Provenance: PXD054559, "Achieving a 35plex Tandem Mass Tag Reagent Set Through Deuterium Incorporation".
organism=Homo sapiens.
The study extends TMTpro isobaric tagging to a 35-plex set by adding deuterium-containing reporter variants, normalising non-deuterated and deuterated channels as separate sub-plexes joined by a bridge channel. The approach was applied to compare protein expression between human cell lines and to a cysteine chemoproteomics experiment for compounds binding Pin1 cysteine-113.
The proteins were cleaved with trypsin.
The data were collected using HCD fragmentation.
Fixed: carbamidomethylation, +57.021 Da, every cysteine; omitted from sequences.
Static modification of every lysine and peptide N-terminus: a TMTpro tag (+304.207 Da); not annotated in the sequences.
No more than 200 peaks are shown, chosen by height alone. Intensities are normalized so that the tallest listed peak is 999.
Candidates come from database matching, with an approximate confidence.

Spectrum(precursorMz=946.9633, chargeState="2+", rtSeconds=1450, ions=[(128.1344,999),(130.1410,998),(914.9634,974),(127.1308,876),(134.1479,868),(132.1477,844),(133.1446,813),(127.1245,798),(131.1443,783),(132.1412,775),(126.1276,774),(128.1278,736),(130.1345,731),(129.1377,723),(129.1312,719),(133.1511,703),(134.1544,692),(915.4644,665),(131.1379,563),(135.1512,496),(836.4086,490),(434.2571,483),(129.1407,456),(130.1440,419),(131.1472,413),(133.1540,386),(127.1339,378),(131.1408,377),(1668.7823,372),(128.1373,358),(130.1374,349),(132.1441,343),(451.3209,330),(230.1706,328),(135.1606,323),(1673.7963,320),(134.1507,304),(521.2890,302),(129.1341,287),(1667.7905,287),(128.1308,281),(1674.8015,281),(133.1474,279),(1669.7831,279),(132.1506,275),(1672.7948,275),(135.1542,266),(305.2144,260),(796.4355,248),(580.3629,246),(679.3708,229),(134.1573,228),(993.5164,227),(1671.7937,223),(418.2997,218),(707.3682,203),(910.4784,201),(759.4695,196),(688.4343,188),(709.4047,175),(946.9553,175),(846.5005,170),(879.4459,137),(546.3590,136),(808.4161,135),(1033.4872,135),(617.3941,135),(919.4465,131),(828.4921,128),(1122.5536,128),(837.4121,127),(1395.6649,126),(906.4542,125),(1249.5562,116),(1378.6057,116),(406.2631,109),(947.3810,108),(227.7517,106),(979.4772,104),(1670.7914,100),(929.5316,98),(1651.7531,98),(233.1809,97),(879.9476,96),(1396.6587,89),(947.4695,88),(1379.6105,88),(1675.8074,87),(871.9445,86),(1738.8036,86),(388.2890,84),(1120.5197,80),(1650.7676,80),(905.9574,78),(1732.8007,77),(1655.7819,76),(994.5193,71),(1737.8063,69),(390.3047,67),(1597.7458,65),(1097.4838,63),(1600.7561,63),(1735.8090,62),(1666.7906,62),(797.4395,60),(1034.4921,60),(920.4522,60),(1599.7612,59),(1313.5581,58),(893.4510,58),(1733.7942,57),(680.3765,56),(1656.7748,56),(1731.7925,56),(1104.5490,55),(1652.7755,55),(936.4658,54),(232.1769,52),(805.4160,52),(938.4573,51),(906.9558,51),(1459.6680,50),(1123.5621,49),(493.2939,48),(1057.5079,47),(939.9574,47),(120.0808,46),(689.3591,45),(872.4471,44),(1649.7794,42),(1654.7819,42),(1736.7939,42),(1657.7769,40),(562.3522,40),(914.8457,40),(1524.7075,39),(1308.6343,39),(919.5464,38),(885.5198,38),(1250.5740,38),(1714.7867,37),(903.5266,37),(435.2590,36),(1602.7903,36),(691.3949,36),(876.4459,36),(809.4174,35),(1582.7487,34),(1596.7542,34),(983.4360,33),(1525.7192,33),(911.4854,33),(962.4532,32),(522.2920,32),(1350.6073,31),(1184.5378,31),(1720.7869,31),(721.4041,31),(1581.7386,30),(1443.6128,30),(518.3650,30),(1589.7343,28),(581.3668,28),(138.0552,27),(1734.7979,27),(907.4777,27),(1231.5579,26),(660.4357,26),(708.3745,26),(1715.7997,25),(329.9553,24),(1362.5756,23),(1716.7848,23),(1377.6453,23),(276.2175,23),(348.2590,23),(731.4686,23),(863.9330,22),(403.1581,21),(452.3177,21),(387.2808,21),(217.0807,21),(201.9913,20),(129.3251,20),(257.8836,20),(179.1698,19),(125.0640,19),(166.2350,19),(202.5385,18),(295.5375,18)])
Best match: ESWEM(+15.99)NSEEK (prob. 99%)
Calculated mass: 1891.9119 Da | Cleavages seen: 9 of 9 | Taxon: Homo sapiens | Neutral mass: 1891.912 Da
Identified fragments: {"128.1344": "tag reporter", "130.1410": "tag reporter", "914.9634": "precursor-CH4SO(2+)", "127.1308": "tag reporter", "134.1479": "tag reporter", "132.1477": "tag reporter", "133.1446": "tag reporter", "127.1245": "tag reporter", "131.1443": "tag reporter", "132.1412": "tag reporter", "126.1276": "tag reporter", "128.1278": "tag reporter", "130.1345": "tag reporter", "129.1377": "tag reporter", "129.1312": "tag reporter", "133.1511": "tag reporter", "134.1544": "tag reporter", "915.4644": "precursor-CH4SO(2+)+i", "131.1379": "tag reporter", "135.1512": "tag reporter", "836.4086": "b4", "434.2571": "b1", "129.1407": "tag reporter", "130.1440": "tag reporter", "131.1472": "tag reporter", "133.1540": "tag reporter", "127.1339": "tag reporter", "131.1408": "tag reporter", "128.1373": "tag reporter", "130.1374": "tag reporter", "132.1441": "tag reporter", "451.3209": "y1", "135.1606": "tag reporter", "134.1507": "tag reporter", "521.2890": "b2", "129.1341": "tag reporter", "128.1308": "tag reporter", "133.1474": "tag reporter", "132.1506": "tag reporter", "135.1542": "tag reporter", "305.2144": "whole tag", "796.4355": "y4", "580.3629": "y2", "679.3708": "a3", "134.1573": "tag reporter", "993.5164": "y6-CH4SO", "707.3682": "b3", "910.4784": "y5", "709.4047": "y3", "808.4161": "a4", "1033.4872": "b6-CH4SO", "919.4465": "b5-CH4SO", "1122.5536": "y7-CH4SO", "837.4121": "b4+i", "1395.6649": "y9-CH4SO", "1249.5562": "b8-CH4SO", "1378.6057": "b9-CH4SO", "406.2631": "a1", "1396.6587": "y9-CH4SO+i", "1379.6105": "b9-CH4SO+i", "1120.5197": "b7-CH4SO", "994.5193": "y6-CH4SO+i", "1097.4838": "b6", "797.4395": "y4+i", "1034.4921": "b6-CH4SO+i", "920.4522": "b5-CH4SO+i", "1313.5581": "b8", "893.4510": "y5-NH3", "680.3765": "a3+i", "938.4573": "precursor-NH3(2+)", "1459.6680": "y9", "1123.5621": "y7-CH4SO+i", "493.2939": "a2", "1057.5079": "y6", "689.3591": "b3-H2O", "562.3522": "y2-H2O", "1308.6343": "y8-CH4SO", "435.2590": "b1+i", "691.3949": "y3-H2O", "809.4174": "a4+i", "983.4360": "b5", "911.4854": "y5+i", "522.2920": "b2+i", "581.3668": "y2+i", "708.3745": "b3+i", "403.1581": "int(SWE)"}